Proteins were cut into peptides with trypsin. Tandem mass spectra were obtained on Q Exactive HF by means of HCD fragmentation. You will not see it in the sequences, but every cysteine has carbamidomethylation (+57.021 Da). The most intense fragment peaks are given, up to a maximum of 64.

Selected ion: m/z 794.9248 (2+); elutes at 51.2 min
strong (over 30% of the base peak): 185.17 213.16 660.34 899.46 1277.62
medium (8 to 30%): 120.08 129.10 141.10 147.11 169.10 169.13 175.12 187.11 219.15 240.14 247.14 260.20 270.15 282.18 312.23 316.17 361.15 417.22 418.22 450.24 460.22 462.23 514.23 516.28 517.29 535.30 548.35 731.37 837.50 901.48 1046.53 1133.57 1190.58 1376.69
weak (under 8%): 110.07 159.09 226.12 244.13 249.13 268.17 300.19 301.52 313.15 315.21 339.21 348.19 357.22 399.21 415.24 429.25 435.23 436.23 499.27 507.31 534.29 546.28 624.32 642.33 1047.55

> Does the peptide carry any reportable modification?
No reportable modification.

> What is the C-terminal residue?
Residue: lysine (K).

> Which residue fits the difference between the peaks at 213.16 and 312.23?
That is a gap of 99.07, so it matches valine (V) (residue mass 99.07).

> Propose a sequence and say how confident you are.
VLVSGSFPAAPTWEK
Match confidence: very strong

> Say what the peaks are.
immonium F = 120.08; y1-H2O = 129.10; int. PA-CO = 141.10; y1 = 147.11; immonium W = 159.09; int. PA = 169.10; a2 = 185.17; int. VS = 187.11; b2 = 213.16; int. VSG-H2O = 226.12; int. PAA = 240.14; int. VSG = 244.13; int. LVS-H2O = 282.18; int. LVS = 300.19; b3 = 312.23; int. LVSG = 357.22; y8^2 = 450.24; y3 = 462.23; int. PTWE = 514.23; int. PAAPTW = 624.32; y5 = 660.34; y6 = 731.37; y8 = 899.46; y9 = 1046.53; y10 = 1133.57; y11 = 1190.58; y12 = 1277.62; y13 = 1376.69